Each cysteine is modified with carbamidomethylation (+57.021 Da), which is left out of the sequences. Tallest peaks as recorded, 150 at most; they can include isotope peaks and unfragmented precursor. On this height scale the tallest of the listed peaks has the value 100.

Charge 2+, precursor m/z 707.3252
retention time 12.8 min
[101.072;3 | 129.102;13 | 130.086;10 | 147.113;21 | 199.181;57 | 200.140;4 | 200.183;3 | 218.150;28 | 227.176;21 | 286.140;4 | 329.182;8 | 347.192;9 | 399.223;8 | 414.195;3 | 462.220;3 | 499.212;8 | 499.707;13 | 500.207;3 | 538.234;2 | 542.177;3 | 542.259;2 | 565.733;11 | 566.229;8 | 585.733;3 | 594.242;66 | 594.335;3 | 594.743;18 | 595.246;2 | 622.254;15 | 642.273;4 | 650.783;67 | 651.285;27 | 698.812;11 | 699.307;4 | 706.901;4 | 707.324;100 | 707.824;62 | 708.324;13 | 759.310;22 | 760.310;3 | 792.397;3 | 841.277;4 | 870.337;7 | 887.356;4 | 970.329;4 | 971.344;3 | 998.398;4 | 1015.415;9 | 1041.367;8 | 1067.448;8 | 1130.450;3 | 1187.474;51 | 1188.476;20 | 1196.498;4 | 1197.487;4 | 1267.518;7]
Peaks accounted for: y1 at 147.113 | y2 at 218.150 | y3 at 347.192 | y4 at 462.220 | y5 at 622.254 | y6 at 759.310 | y7 at 887.356 | y8 at 1015.415 | y9 at 1130.450 | y9++ at 565.733 | y10 at 1187.474 | y10++ at 594.242 | y11++ at 650.783 | b2 at 227.176 | b4 at 399.223 | b7 at 792.397 | b9 at 1067.448 | b10 at 1196.498 | y1-H2O at 129.102 | y1-NH3 at 130.086 | y2-H2O at 200.140 | y3-H2O at 329.182 | y7-NH3 at 870.337 | y8-NH3 at 998.398 | y8-H2O++ at 499.212 | y8-NH3++ at 499.707 | y10-NH3++ at 585.733 | y11-NH3++ at 642.273 | a2 at 199.181 | p-NH3++ at 698.812 | p++ at 707.324 | int LGD at 286.140 | int LGDQ at 414.195 | imm. Q at 101.072 | a2 M+1 at 200.183 | y8-NH3++ M+1 at 500.207 | y9++ M+1 at 566.229 | y10++ M+1 at 594.743 | y10++ M+2 at 595.246 | y11++ M+1 at 651.285 | p++ M+1 at 707.824 | p++ M+2 at 708.324 | y6 M+1 at 760.310 | y10 M+1 at 1188.476
Putative peptide: ILGDQQHCDEAK
Certainty: almost certain
Could also be: none in contention
Elemental formula: C57H92N18O22S
Error: +0.3 ppm
Explained intensity: 94%
Backbone bonds with an ion: 11 of 11
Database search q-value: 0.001
Protein match: Large ribosomal subunit protein uL1 (NEZAVI_LOCUS11358, A0A9P0MPK4)
Measured neutral mass: 1412.636 Da
Residues whose order the peaks leave open: none

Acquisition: Species sampled: Nezara viridula. Recorded for this sample: material: salivary glands; sex and stage: mature female; extract: soluble protein extract, trypsin digest. Protease for the digest: trypsin. Instrument used: Q Exactive Plus.